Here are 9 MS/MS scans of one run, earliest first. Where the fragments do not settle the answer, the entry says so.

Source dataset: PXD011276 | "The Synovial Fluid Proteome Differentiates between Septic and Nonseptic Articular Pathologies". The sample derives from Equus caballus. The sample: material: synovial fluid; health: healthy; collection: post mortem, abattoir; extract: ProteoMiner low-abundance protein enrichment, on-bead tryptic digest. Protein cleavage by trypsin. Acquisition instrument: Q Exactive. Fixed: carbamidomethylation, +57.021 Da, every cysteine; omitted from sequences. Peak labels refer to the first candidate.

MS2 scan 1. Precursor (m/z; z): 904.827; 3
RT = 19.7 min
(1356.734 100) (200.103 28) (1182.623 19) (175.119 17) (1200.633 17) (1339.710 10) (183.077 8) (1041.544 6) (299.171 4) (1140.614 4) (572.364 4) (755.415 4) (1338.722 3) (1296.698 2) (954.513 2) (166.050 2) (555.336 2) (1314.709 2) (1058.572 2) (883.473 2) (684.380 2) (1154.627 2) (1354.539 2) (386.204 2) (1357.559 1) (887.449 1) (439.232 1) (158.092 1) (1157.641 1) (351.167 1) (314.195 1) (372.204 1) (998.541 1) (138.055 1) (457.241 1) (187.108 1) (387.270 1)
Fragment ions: no ion series assigned
First choice: unidentified

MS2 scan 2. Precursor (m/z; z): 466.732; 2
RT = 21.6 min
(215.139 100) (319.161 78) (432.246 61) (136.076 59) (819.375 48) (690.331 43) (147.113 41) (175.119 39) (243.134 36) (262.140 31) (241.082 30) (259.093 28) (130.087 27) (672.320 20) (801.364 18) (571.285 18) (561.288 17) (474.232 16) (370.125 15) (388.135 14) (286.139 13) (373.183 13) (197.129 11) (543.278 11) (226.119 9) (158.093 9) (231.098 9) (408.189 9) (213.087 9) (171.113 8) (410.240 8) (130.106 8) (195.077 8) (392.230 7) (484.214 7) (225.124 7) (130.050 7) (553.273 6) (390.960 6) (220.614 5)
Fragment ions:
  147.113 y1
  262.140 y2
  561.288 y5
  690.331 y6
  819.375 y7
  243.134 b2
  130.087 y1-NH3
  543.278 y5-H2O
  672.320 y6-H2O
  801.364 y7-H2O
  225.124 b2-H2O
  215.139 a2
  231.098 int. EE-CO
  241.082 int. EE-H2O
  259.093 int. EE
First choice: LEELDADK - very likely
Bonds covered: 5 of 7; Protein's organism: Equus caballus

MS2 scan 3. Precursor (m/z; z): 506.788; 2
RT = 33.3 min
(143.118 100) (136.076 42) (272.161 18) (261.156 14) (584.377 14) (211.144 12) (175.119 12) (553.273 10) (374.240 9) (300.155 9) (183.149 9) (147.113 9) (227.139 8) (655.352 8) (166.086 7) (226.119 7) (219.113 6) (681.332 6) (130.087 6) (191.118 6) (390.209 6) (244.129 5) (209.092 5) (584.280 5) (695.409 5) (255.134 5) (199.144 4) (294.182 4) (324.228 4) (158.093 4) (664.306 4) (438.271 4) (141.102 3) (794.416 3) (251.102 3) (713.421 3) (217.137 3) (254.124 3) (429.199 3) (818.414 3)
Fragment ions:
  175.119 y1
  584.377 y4
  713.421 y5
  300.155 b3
  429.199 b4
  158.093 y1-NH3
  695.409 y5-H2O
  272.161 a3
First choice: AEVEPRRR - toss-up

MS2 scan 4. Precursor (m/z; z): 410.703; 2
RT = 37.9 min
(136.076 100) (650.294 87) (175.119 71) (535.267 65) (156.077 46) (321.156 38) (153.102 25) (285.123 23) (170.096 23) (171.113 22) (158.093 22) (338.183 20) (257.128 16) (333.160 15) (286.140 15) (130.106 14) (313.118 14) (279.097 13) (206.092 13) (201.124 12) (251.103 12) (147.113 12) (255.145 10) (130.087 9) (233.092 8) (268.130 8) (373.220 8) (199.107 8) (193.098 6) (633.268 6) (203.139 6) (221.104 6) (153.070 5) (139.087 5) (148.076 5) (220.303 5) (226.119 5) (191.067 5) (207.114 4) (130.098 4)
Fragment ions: no ion series assigned
First choice: unknown

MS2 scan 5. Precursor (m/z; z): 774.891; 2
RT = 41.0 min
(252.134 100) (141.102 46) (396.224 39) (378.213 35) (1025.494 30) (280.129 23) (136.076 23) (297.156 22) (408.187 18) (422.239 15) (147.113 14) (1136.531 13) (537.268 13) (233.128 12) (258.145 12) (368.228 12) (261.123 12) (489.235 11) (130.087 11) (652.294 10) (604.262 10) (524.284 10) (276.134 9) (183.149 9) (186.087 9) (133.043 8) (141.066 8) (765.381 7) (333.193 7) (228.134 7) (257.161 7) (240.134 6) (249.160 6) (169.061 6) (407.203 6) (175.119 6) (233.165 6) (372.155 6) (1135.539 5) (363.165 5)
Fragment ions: no ion series assigned
First choice: unidentified

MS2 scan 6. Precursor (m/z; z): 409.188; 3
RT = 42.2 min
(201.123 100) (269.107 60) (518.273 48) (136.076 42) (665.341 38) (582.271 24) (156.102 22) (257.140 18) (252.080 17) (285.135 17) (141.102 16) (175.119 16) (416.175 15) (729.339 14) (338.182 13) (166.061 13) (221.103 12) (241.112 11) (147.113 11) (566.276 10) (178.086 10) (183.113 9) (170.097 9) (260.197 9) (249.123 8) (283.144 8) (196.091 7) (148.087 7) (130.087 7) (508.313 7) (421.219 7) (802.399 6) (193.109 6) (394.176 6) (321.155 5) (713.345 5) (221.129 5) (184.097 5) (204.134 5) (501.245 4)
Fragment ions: no ion series assigned
First choice: no confident match

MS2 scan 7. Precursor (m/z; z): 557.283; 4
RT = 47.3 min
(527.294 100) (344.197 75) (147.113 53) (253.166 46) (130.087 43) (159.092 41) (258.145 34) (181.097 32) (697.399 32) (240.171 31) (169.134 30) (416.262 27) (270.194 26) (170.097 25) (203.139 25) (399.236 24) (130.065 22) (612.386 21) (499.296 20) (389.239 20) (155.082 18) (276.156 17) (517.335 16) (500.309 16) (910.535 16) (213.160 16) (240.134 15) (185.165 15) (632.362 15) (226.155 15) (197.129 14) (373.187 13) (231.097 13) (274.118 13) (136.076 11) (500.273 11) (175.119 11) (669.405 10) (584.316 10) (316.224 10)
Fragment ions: no ion series assigned
First choice: no confident match

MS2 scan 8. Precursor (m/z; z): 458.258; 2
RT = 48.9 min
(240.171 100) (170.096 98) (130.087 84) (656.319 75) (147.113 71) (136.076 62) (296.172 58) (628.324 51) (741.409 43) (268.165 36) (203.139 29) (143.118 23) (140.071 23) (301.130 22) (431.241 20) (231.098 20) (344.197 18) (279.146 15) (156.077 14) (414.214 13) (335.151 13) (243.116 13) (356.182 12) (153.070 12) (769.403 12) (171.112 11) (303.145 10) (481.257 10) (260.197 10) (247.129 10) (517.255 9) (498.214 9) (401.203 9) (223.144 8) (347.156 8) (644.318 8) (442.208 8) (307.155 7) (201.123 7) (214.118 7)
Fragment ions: no ion series assigned
First choice: unknown

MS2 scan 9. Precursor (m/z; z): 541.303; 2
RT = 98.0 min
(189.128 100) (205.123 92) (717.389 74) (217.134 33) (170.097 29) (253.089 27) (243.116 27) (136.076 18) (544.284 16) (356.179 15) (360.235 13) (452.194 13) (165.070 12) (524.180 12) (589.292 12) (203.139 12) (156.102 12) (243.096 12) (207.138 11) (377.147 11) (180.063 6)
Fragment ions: no ion series assigned
First choice: none found